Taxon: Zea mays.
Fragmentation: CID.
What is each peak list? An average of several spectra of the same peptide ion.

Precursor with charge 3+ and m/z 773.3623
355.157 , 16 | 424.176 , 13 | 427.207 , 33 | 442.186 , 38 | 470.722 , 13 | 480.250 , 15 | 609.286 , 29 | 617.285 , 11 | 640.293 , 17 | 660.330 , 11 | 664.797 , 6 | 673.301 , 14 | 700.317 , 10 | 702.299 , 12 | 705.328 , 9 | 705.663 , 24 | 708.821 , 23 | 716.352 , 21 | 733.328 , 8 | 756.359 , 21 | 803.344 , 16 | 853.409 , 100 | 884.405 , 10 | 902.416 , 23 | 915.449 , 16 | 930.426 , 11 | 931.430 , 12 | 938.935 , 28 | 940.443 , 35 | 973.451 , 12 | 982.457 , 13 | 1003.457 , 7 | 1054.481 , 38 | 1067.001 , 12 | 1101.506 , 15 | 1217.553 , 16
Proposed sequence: ADPASPYTVAQYNSPFEFTGR (prob. 99%)
Molecular formula: C105H148N26O34 | Theoretical neutral mass: 2317.0651 Da
Ions assigned:
  480.250 y4
  609.286 y5
  756.359 y6
  853.409 y7
  427.207 y7^2+
  940.443 y8
  470.722 y8^2+
  1054.481 y9
  1217.553 y10
  673.301 y11^2+
  708.821 y12^2+
  938.935 y16^2+
  982.457 y17^2+
  355.157 b4
  442.186 b5
  702.299 b7
  803.344 b8
  902.416 b9
  973.451 b10
  1101.506 b11
  664.797 y11-NH3^2+
  700.317 y12-NH3^2+
  930.426 y16-NH3^2+
  424.176 b5-H2O
  884.405 b9-H2O
  617.285 internal-PASPYT
  660.330 internal-PYTVAQ